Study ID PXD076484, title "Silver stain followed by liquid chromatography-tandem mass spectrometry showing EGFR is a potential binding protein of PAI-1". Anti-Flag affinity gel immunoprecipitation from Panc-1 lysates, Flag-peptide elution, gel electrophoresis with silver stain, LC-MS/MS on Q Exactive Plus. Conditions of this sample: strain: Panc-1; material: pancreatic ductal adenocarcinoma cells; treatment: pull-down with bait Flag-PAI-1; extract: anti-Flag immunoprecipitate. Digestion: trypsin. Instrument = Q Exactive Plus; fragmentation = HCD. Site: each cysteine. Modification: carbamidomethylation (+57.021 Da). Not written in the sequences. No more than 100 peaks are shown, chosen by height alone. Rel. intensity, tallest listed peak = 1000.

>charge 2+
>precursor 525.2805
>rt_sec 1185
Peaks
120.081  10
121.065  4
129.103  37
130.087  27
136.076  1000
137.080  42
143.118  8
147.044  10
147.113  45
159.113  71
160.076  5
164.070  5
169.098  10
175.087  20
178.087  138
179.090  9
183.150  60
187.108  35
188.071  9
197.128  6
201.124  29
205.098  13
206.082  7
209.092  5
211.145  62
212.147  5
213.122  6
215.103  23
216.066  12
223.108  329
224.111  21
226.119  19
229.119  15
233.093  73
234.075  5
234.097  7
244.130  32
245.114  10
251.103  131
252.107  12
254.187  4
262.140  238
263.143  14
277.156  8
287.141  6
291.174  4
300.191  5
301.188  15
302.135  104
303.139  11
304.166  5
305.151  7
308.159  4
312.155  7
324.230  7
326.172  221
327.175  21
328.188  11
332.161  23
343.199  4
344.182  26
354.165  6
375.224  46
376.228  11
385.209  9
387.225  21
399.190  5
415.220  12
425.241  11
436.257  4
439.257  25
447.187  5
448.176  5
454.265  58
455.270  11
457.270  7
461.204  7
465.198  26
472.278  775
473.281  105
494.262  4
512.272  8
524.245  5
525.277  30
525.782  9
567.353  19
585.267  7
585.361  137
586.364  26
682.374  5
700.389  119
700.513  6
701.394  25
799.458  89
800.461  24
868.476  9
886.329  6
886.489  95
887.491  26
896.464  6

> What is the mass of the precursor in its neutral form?
1048.546 Da = 2 × (m/z − 1.00728).

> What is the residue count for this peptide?
Its length is 9 residues.

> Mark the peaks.
y(1): 147.113
y(2): 262.140
y(3): 375.224
y(4): 472.278
y(5): 585.361
y(6): 700.389
y(7): 799.458
y(8): 886.489
b(2): 251.103
b(4): 465.198
y(1)-H2O: 129.103
y(1)-NH3: 130.087
y(2)-H2O: 244.130
y(2)-NH3: 245.114
y(4)-H2O: 454.265
y(5)-H2O: 567.353
y(6)-H2O: 682.374
y(8)-H2O: 868.476
b(2)-H2O: 233.093
b(3)-H2O: 332.161
b(4)-H2O: 447.187
a(2): 223.108
parent^2: 525.277
int. SV-CO: 159.113
int. SV-H2O: 169.098
int. IP-CO: 183.150
int. SV: 187.108
int. DI-CO: 201.124
int. IP: 211.145
int. VD: 215.103
int. DI: 229.119
int. SVD: 302.135
int. IPL: 324.230
int. DIP: 326.172
int. VDI: 328.188
int. SVDI: 415.220
int. VDIP: 425.241
int. DIPL: 439.257
immonium Y: 136.076
immonium Y+i: 137.080
int. IP+i: 212.147
a(2)+i: 224.111
b(2)-H2O+i: 234.097
b(2)+i: 252.107
y(2)+i: 263.143
int. SVD+i: 303.139
int. DIP+i: 327.175
y(3)+i: 376.228
y(4)-H2O+i: 455.270
y(4)+i: 473.281
parent^2+i: 525.782
y(5)+i: 586.364
y(6)+i: 701.394
y(7)+i: 800.461
y(8)+i: 887.491

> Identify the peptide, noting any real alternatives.
YSVDIPLDK
Confidence: 99%
Also possible: none found